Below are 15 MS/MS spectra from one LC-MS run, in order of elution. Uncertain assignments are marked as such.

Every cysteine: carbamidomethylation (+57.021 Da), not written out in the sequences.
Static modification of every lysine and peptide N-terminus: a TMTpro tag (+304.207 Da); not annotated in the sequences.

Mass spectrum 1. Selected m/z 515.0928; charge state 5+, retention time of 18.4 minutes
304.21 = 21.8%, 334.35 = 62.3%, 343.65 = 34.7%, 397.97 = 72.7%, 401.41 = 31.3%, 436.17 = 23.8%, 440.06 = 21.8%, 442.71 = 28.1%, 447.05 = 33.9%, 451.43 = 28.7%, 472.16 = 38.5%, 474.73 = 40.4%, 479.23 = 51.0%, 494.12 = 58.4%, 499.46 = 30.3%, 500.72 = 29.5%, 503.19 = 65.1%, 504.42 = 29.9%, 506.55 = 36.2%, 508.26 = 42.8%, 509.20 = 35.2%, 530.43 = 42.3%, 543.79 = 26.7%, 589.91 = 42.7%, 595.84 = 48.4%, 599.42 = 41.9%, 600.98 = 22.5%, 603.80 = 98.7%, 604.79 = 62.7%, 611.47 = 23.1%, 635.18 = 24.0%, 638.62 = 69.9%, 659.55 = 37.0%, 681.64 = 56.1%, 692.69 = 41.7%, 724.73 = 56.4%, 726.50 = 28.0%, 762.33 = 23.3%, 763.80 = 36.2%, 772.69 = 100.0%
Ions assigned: 772.69: y12(2+), 397.97: b2(2+), 530.43: y4, 692.69: y11(2+), 659.55: y5 or b6(2+), 401.41: y3, 762.33: b14(3+)
Leading candidate: KGPHCERPLTQEELLR
Chance of being right: 90%
Mods: only the fixed ones | Chemical formula: C99[13C]14H189N29[15N]4O32S | Monoisotopic mass: 2570.4248 Da | Neutral mass: 2570.428 Da | Residues whose order the peaks leave open: K1-G2, P3-H4, E6-E12, L15-R16

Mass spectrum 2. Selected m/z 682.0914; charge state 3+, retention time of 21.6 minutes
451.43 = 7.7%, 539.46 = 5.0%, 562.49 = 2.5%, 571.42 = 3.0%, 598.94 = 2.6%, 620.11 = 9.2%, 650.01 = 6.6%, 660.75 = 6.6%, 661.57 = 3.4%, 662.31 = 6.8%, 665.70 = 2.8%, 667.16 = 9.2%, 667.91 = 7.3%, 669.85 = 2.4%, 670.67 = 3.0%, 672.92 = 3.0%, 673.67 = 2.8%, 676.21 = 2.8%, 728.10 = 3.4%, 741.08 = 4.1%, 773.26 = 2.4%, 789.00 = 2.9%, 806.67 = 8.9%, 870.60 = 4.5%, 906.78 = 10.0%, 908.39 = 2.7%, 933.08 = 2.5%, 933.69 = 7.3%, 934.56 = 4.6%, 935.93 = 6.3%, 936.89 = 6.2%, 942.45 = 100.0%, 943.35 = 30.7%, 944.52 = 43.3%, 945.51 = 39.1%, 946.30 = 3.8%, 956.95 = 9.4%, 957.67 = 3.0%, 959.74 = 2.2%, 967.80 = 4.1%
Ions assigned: 620.11: b5(2+), 806.67: y4, 451.43: y1, 539.46: y6(2+), 741.08: b7(2+), 967.80: b3, 562.49: b4(2+)
Leading candidate: KTERDELLK
Chance of being right: 90%
Mods: only the fixed ones | Chemical formula: C72[13C]21H161N17[15N]6O26 | Monoisotopic mass: 2043.2510 Da | Neutral mass: 2043.252 Da | Residues whose order the peaks leave open: K1-E3, E6-L7

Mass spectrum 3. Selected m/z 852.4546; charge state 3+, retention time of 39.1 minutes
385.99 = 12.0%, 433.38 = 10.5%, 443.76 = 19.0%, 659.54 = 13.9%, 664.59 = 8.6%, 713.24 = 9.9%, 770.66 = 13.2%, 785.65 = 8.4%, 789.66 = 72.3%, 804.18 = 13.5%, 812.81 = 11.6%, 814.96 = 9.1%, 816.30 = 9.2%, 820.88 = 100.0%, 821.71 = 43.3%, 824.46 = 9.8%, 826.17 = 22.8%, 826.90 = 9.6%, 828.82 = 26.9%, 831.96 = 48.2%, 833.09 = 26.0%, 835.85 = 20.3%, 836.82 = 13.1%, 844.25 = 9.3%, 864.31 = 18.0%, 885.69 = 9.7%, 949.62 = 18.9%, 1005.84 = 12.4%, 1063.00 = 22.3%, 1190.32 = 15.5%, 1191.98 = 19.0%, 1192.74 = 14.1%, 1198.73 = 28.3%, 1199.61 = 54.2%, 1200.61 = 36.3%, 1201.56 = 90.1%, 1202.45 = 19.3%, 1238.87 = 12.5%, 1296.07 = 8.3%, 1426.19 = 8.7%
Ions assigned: 835.85: b13(2+), 659.54: b3, 770.66: y3, 1005.84: y15(2+), 385.99: y3(2+), 433.38: b1, 713.24: y9(2+), 885.69: y4, 826.90: b13-18(2+)
Leading candidate: QLLCGAAIGTHEDDKYR
Chance of being right: 90%
Mods: only the fixed ones | Chemical formula: C98[13C]14H181N27[15N]4O34S | Monoisotopic mass: 2554.3459 Da | Neutral mass: 2554.342 Da | Residues whose order the peaks leave open: C4-I8, G9-D13, K15-R17

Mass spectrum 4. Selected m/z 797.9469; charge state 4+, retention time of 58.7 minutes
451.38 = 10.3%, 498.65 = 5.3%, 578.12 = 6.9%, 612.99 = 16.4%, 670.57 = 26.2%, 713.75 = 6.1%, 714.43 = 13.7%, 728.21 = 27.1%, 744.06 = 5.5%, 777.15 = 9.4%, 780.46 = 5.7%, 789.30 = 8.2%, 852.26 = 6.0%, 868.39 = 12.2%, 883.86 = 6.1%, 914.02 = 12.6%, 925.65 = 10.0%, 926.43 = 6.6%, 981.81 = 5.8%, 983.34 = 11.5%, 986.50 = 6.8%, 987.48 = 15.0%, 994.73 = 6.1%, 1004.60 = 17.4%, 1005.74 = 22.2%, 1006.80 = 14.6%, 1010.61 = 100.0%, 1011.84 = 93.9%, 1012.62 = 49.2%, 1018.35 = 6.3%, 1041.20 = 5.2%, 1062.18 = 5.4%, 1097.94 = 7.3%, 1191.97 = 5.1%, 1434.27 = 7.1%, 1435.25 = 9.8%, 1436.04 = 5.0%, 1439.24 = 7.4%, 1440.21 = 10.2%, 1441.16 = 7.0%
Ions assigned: 728.21: b7(2+), 670.57: b6(2+) or y7(2+), 612.99: b5(2+), 868.39: y10(2+), 983.34: y12(2+), 451.38: y1, 925.65: b10(2+) or y11(2+), 1097.94: y14(2+), 578.12: y5(2+), 1018.35: b12(2+), 883.86: y2, 852.26: b9(2+), 744.06: y8(2+)
Leading candidate: KEENDDDFTFGQSALKK
Chance of being right: 99%
Mods: only the fixed ones | Chemical formula: C117[13C]28H230N26[15N]8O44 | Monoisotopic mass: 3187.7507 Da | Neutral mass: 3187.758 Da | Residues whose order the peaks leave open: K1-E3, N4-D5, F8-T9, F10-Q12, S13-L15

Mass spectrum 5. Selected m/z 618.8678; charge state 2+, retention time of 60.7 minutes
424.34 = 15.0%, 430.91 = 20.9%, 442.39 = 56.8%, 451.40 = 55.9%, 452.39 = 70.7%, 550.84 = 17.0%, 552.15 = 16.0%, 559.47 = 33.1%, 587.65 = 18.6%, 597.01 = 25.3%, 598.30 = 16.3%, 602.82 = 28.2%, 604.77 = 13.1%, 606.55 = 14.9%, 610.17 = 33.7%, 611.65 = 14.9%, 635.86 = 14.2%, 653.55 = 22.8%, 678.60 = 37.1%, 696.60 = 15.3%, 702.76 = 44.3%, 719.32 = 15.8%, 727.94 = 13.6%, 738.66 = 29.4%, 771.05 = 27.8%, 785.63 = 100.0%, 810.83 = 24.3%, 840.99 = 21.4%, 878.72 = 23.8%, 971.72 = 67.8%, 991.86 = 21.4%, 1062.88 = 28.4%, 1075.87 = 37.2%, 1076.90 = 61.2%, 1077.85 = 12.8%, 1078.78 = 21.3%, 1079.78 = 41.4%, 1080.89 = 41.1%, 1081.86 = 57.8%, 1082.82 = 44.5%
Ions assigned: 785.63: y7, 452.39: b1, 678.60: b3, 610.17: p-18(2+), 559.47: y5, 1062.88: b7, 878.72: b5, 991.86: b6, 424.34: a1
Leading candidate: FPETVLAR
Chance of being right: 95%
Mods: only the fixed ones | Chemical formula: C51[13C]7H94N12[15N]2O15 | Monoisotopic mass: 1235.7199 Da | Neutral mass: 1235.721 Da | Residues whose order the peaks leave open: P2-E3, T4-V5

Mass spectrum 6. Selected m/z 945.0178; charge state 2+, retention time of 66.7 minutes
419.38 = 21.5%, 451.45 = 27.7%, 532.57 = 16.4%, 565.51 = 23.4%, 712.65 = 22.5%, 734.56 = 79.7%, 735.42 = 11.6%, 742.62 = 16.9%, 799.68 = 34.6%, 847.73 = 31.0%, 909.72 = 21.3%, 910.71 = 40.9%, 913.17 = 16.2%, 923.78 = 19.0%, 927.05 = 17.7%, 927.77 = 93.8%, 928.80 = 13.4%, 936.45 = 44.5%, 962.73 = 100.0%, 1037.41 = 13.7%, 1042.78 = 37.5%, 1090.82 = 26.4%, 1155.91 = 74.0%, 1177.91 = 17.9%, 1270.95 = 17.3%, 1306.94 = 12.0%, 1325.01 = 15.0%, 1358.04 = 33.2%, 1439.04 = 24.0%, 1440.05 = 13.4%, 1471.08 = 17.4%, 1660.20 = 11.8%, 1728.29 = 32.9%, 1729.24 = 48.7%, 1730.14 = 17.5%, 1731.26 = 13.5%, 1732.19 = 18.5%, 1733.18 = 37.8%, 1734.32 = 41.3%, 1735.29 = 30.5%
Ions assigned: 962.73: b6, 927.77: y5, 734.56: b4, 1155.91: y7, 936.45: p-18(2+), 1042.78: y6, 799.68: y4, 1358.04: y9, 847.73: b5, 451.45: y1, 1090.82: b7, 1439.04: b10, 565.51: y2, 712.65: y3, 419.38: b1, 909.72: y5-18, 1177.91: b8, 1471.08: y10, 1270.95: y8, 532.57: b2, 1325.01: b9, 928.80: y5+i, 1440.05: b10+i, 1306.94: b9-18, 735.42: b4+i
Leading candidate: NLSDIDQSFNK
Chance of being right: 99%
Mods: only the fixed ones | Chemical formula: C70[13C]14H135N17[15N]4O27 | Monoisotopic mass: 1888.0187 Da | Neutral mass: 1888.021 Da | Residues whose order the peaks leave open: none

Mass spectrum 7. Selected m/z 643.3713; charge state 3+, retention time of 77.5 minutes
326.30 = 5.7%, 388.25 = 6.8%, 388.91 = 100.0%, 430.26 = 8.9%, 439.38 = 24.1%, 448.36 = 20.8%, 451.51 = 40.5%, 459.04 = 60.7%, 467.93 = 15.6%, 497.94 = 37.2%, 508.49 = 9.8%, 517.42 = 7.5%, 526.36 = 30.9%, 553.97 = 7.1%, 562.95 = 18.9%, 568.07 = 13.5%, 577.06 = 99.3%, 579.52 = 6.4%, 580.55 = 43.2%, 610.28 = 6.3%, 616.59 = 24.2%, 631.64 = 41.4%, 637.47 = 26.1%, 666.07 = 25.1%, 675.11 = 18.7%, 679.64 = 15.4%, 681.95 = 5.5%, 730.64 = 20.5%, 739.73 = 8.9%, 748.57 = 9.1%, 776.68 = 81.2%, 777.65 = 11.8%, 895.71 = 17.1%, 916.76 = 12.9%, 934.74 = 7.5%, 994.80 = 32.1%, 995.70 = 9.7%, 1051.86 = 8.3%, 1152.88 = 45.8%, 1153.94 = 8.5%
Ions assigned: 388.91: y4(2+), 577.06: b8(2+), 776.68: y4, 1152.88: b8, 580.55: y2, 451.51: y1, 497.94: b6(2+), 994.80: b6, 526.36: b7(2+), 666.07: b10-18(2+), 616.59: b9-18(2+), 439.38: y5(2+) or b5-18(2+), 730.64: b4-18 or b11-18(2+), 675.11: b10(2+), 895.71: b5, 467.93: y6(2+), 679.64: y3, 568.07: b8-18(2+), 916.76: y6-18, 777.65: y4+i, 508.49: y7-18(2+), 995.70: b6+i, 748.57: b4, 739.73: b11(2+), 1153.94: b8+i, 1051.86: b7, 934.74: y6
Leading candidate: DINTFVGTPVEK
Chance of being right: 99%
Mods: only the fixed ones | Chemical formula: C75[13C]14H144N16[15N]4O26 | Monoisotopic mass: 1927.0912 Da | Neutral mass: 1927.092 Da | Residues whose order the peaks leave open: D1-T4

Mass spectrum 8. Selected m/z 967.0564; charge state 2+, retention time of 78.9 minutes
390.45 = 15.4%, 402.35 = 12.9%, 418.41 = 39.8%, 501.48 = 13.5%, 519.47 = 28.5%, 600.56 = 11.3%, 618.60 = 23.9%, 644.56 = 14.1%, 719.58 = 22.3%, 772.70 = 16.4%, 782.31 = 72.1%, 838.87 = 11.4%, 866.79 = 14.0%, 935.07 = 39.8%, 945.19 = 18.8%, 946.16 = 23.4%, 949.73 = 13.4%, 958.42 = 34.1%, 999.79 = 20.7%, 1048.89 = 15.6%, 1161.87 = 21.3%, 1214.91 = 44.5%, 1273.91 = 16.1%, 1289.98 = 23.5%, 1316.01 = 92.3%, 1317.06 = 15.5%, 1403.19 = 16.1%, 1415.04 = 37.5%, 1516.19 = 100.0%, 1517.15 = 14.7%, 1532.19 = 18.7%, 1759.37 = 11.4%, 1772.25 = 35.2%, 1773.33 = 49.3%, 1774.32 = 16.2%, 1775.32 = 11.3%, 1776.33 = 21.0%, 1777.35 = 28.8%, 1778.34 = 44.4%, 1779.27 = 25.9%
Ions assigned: 1516.19: y13, 1316.01: y11, 1214.91: y10, 418.41: b1, 1415.04: y12, 958.42: p-18(2+), 519.47: b2, 618.60: b3, 1289.98: b9, 719.58: b4, 1161.87: b8, 999.79: y8, 1532.19: b11, 772.70: y6, 1403.19: b10, 1048.89: b7, 1317.06: y11+i, 390.45: a1, 1517.15: y13+i, 644.56: y5, 501.48: b2-18, 402.35: y3, 600.56: b3-18
Leading candidate: LTVTSQNLQLENLR
Chance of being right: 99%
Mods: only the fixed ones | Chemical formula: C77[13C]7H146N22[15N]2O27 | Monoisotopic mass: 1932.0965 Da | Neutral mass: 1932.098 Da | Residues whose order the peaks leave open: S5-Q6, N12-R14

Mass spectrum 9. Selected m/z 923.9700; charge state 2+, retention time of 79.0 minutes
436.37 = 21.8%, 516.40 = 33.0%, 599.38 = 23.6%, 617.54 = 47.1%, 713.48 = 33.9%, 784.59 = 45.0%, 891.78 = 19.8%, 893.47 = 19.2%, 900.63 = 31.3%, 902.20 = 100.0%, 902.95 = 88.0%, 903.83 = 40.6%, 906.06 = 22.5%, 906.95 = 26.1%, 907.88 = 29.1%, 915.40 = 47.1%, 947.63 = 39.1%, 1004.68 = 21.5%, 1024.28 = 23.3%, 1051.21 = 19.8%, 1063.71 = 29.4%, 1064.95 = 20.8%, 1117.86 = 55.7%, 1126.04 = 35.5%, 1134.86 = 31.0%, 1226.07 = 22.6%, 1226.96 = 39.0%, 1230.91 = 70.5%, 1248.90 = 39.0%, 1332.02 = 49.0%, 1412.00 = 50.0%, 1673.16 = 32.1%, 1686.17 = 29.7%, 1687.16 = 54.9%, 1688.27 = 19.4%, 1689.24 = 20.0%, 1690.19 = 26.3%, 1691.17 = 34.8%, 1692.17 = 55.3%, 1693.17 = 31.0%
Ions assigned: 1230.91: b8, 1117.86: b7, 1412.00: y12, 1332.02: b9, 617.54: y5, 915.40: p-18(2+), 784.59: b4, 947.63: b5, 1248.90: y11, 713.48: b3, 516.40: y4, 1673.16: b12, 900.63: y8, 1134.86: y10, 1063.71: y9, 599.38: b2 or y5-18, 436.37: b1, 1004.68: b6
Leading candidate: MYNAYGLITPEDR
Chance of being right: 99%
Mods: only the fixed ones | Chemical formula: C76[13C]7H128N18[15N]2O25S | Monoisotopic mass: 1845.9256 Da | Neutral mass: 1845.925 Da | Residues whose order the peaks leave open: P10-D12

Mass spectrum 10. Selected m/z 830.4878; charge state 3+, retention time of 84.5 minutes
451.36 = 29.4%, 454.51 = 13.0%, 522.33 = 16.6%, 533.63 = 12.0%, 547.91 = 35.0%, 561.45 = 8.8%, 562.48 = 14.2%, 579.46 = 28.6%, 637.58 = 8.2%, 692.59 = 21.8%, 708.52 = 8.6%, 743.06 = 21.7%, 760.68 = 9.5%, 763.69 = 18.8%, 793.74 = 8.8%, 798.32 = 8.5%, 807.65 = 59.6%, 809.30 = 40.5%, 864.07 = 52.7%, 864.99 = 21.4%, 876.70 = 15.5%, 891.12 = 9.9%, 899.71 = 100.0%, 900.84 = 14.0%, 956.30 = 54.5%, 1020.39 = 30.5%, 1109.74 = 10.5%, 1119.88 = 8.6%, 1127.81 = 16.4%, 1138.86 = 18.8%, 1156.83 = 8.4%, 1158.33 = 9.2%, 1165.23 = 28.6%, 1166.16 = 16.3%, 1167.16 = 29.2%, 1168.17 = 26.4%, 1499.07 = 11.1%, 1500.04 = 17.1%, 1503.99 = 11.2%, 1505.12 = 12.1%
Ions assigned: 899.71: b10(2+), 807.65: b8(2+), 956.30: b11(2+), 864.07: b9(2+), 547.91: b4(2+), 1020.39: b12(2+), 451.36: y1, 579.46: y2, 692.59: y3, 743.06: b7(2+), 763.69: y4, 876.70: y5, 562.48: y2-17, 561.45: y2-18, 1119.88: y7
Leading candidate: EKLDEFNELAIQK
Chance of being right: 99%
Mods: only the fixed ones | Chemical formula: C94[13C]21H188N20[15N]6O33 | Monoisotopic mass: 2488.4359 Da | Neutral mass: 2488.442 Da | Residues whose order the peaks leave open: E1-D4, E5-F6

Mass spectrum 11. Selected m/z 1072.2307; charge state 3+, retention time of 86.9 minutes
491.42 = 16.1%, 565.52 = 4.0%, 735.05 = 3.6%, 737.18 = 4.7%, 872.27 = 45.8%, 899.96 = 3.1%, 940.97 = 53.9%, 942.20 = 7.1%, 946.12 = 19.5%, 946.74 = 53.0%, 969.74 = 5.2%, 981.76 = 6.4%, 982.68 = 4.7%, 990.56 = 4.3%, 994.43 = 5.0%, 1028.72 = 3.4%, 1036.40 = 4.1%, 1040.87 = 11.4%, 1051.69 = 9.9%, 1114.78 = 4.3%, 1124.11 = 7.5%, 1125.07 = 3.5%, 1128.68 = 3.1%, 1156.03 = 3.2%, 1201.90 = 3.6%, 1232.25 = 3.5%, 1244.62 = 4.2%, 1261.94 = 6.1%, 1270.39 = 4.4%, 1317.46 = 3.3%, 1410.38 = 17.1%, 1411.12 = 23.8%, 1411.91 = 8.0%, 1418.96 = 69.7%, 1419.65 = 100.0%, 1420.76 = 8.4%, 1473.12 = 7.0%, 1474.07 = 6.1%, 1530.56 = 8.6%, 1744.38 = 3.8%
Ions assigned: 872.27: b9(2+), 491.42: b3(2+), 1040.87: y7, 1473.12: y11, 981.76: b3, 1474.07: y11+i, 969.74: y6, 994.43: b11(2+), 982.68: b3+i, 737.18: y11(2+), 1114.78: b14-18(2+), 565.52: y2
Leading candidate: EKDPEIFCDPFTSATTTTNK
Chance of being right: 90%
Mods: only the fixed ones | Chemical formula: C123[13C]21H227N27[15N]6O46S | Monoisotopic mass: 3213.6685 Da | Neutral mass: 3213.670 Da | Residues whose order the peaks leave open: E1-D3, P4-D9, P10-F11, T12-S13, N19-K20

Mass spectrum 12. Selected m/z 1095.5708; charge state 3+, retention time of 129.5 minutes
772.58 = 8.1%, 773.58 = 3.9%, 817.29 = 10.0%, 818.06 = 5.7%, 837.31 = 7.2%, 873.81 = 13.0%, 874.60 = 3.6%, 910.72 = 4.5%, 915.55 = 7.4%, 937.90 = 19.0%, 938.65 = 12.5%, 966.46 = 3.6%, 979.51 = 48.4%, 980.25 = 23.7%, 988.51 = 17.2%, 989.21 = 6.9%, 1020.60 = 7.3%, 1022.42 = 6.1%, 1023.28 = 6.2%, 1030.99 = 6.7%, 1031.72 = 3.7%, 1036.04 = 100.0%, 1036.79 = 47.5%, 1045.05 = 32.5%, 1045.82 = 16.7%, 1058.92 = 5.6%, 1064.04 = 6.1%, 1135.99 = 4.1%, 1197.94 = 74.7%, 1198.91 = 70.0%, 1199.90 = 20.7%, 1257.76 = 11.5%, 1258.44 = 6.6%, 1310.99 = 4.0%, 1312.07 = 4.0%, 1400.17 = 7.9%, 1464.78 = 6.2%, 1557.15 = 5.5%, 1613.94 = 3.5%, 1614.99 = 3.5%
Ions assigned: 1197.94: y11, 1198.91: y11+i, 937.90: b13(2+), 873.81: b12(2+), 817.29: b11(2+), 772.58: y7, 773.58: y7+i
Leading candidate: HLMELDVSCNEIQTIPSQIGNLEALR
Chance of being right: 60%
Alternative assignments: something unlisted - 40%
Neutral mass: 3283.691 Da

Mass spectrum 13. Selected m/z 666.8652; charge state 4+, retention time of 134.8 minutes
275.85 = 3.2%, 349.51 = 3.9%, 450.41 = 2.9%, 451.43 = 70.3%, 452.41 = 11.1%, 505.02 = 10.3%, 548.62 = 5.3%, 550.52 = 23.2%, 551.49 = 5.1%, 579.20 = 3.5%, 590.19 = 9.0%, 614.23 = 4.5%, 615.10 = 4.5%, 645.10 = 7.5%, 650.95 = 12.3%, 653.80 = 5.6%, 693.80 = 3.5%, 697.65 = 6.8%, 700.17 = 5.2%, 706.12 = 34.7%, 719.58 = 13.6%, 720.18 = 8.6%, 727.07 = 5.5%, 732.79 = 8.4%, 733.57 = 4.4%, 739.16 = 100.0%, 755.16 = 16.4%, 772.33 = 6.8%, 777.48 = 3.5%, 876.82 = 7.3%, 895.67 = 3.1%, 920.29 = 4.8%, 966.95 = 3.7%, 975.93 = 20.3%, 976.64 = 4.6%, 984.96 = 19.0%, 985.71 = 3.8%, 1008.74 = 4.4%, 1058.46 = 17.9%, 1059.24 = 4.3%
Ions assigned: 451.43: y1, 550.52: y2, 975.93: b15-18(2+), 984.96: b15(2+), 1058.46: b16(2+), 755.16: b11(2+), 719.58: b10(2+), 452.41: y1+i, 505.02: b6(2+), 732.79: b4, 697.65: y3, 551.49: y2+i, 920.29: b14(2+), 1008.74: b6, 349.51: y3(2+), 275.85: y2(2+)
Leading candidate: AIQDYLSTQLAQDSEFVK
Chance of being right: 90%
Mods: only the fixed ones | Chemical formula: C107[13C]14H192N24[15N]4O38 | Monoisotopic mass: 2663.4303 Da | Neutral mass: 2663.432 Da | Residues whose order the peaks leave open: A1-D4, Y5-L6, S7-L10, Q12-S14

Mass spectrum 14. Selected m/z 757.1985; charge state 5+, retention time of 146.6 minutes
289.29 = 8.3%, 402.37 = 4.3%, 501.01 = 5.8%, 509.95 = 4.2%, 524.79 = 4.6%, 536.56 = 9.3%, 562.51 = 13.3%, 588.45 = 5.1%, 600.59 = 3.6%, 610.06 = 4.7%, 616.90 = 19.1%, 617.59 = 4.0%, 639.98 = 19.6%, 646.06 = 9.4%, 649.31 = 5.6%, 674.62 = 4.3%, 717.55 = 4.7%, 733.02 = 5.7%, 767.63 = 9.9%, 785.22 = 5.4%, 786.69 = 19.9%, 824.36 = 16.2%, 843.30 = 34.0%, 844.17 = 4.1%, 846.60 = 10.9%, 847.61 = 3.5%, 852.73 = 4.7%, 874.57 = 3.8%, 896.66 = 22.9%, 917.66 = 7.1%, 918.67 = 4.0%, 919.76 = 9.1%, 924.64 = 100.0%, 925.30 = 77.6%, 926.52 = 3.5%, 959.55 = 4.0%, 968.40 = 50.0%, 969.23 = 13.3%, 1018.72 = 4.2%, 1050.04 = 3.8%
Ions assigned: 924.64: b10(2+), 968.40: y19(2+), 843.30: b9(2+), 786.69: b8(2+), 846.60: y7, 919.76: y18(2+), 289.29: y3, 917.66: y8, 785.22: y15(2+), 588.45: y5, 717.55: y6, 402.37: y4, 1018.72: y9, 509.95: y9(2+), 918.67: y8+i, 600.59: b5(2+), 847.61: y7+i
Leading candidate: KSDLFQEDLYPPTAGPDPALTAEEWLGGR
Chance of being right: 99%
Mods: only the fixed ones | Chemical formula: C159[13C]14H263N37[15N]4O53 | Monoisotopic mass: 3780.9496 Da | Neutral mass: 3780.956 Da | Residues whose order the peaks leave open: K1-F5, Q6-D8, P12-A14, G15-L20, G27-R29

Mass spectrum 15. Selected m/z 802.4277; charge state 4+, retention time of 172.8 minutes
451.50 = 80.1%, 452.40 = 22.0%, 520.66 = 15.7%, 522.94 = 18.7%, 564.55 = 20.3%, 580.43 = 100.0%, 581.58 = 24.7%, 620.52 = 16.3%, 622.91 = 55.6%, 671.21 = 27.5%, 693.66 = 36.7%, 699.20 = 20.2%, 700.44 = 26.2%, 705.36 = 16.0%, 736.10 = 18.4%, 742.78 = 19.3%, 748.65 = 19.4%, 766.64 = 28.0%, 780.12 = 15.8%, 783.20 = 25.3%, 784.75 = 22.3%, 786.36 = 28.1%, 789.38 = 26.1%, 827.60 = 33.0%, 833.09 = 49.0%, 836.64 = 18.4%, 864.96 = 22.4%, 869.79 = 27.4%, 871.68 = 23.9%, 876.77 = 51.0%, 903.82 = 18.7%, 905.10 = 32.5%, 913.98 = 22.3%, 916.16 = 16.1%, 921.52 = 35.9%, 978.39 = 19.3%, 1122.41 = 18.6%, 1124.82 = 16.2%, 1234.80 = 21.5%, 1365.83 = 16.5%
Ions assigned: 580.43: y2, 451.50: y1, 693.66: y3, 581.58: y2+i, 1234.80: a8, 1122.41: b17(2+), 916.16: y14(2+) or b13(2+)
Leading candidate: M(ox)VYSTCSLNPIEDEAVIASLLEK
Chance of being right: 60%
Alternative assignments: something unlisted - 40%
Neutral mass: 3205.682 Da

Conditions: The sample under study is from Homo sapiens. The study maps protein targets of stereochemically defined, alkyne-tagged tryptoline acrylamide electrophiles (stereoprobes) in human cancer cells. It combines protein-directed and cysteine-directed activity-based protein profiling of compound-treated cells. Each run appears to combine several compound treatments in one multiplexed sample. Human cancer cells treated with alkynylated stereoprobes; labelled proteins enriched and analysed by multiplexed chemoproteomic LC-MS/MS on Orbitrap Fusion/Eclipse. Sample conditions: strain: Ramos; material: cells. The protease used was trypsin. The data were collected using CID fragmentation. Low-resolution MS/MS; allow 0.5 m/z on fragment masses.